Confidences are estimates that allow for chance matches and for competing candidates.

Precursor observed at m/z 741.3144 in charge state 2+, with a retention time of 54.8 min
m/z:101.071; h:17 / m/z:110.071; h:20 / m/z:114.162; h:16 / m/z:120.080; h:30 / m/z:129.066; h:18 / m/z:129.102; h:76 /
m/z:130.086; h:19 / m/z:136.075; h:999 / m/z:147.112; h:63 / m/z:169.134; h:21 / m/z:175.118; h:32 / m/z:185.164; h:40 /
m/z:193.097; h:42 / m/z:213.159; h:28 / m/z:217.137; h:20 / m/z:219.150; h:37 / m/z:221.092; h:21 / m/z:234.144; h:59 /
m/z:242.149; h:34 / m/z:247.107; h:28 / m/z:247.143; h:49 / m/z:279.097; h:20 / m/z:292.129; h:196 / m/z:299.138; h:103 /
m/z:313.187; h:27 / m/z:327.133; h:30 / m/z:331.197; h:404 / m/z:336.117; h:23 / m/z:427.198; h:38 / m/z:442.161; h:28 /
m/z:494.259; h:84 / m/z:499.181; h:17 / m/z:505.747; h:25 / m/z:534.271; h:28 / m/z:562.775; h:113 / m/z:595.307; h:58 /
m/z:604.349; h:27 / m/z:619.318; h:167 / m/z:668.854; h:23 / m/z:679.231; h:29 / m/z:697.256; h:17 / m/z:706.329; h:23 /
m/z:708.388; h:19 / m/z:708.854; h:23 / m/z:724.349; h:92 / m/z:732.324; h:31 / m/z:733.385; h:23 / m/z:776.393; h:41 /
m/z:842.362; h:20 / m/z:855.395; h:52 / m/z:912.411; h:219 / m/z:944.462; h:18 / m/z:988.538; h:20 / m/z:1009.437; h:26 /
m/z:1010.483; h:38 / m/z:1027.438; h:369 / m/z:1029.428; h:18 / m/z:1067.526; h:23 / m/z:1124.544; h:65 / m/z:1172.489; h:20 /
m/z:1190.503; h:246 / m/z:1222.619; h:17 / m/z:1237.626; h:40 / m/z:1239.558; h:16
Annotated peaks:
147.112: y1
234.144: y2
331.197: y3
494.259: y4
595.307: y5
724.349: y6
855.395: y7
912.411: y8
1027.438: y9
1190.503: y10
129.066: b2
292.129: b3
129.102: y1-18
130.086: y1-17
313.187: y3-18
1009.437: y9-18
1172.489: y10-18
101.071: a2
193.097: internal GY-28
221.092: internal GY
279.097: internal YD
299.138: internal YY-28
327.133: internal YY
336.117: internal YDG
442.161: internal YYD
499.181: internal GYYD
136.075: imm(Y)
Shortlist:
1) AGYYDGMETYPSK: 99%
Chemical formula: C66H92N14O23S; Calculated mass: 1480.6180 Da; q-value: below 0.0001; Source protein: Phenylalanine--tRNA ligase beta subunit (pheT, A0A6N2S8Z9); Residues whose order the peaks leave open: A1-G2

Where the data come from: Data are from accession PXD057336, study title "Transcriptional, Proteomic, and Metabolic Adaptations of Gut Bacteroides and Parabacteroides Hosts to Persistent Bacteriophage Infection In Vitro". The enzyme used for digestion was trypsin. Recorded with HCD fragmentation (instrument: Orbitrap Exploris 480).